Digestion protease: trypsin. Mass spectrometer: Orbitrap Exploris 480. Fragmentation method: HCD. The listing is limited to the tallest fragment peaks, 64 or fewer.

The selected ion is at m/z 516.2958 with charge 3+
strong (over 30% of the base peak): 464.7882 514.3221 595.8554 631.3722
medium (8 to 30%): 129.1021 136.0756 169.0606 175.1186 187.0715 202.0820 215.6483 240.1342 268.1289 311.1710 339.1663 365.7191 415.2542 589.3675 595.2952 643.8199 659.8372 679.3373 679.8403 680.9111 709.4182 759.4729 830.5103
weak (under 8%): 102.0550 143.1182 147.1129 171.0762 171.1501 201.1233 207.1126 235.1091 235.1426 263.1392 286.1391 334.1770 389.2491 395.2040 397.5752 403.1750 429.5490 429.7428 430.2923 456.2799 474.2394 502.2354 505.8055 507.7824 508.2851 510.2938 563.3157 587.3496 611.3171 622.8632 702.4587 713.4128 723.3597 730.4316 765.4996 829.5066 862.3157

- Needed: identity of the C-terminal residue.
  The residue is arginine (R).

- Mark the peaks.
  175.12 (y1 +R) | 430.29 (y3 +VR) | 215.65 (y3²⁺) | 730.43 (y6 +GKD) | 365.72 (y6²⁺) | 829.51 (y7 +V) | 415.25 (y7²⁺) | 464.79 (y8²⁺ +V) | 514.32 (y9²⁺ +V) | 595.86 (y10²⁺ +Y) | 631.37 (y11²⁺ +A) | 680.91 (y12²⁺ +V) | 709.42 (y13²⁺ +G) | 187.07 (b2 +EG) | 286.14 (b3 +V) | 713.41 (y6-NH3) | 456.28 (y8-NH3²⁺) | 505.81 (y9-NH3²⁺) | 622.86 (y11-NH3²⁺) | 169.06 (b2-H2O) | 268.13 (b3-H2O) | 339.17 (b4-H2O) | 502.24 (b5-H2O) | 102.06 (a1) | 510.29 (parent-H2O³⁺) | 207.11 (internal-AY-CO) | 235.11 (internal-AY) | 235.14 (internal-YV-CO) | 263.14 (internal-YV) | 334.18 (internal-VAY) | 136.08 (Y immonium)

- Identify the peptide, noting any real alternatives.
  EGVAYVVVGKDVRR [0.99]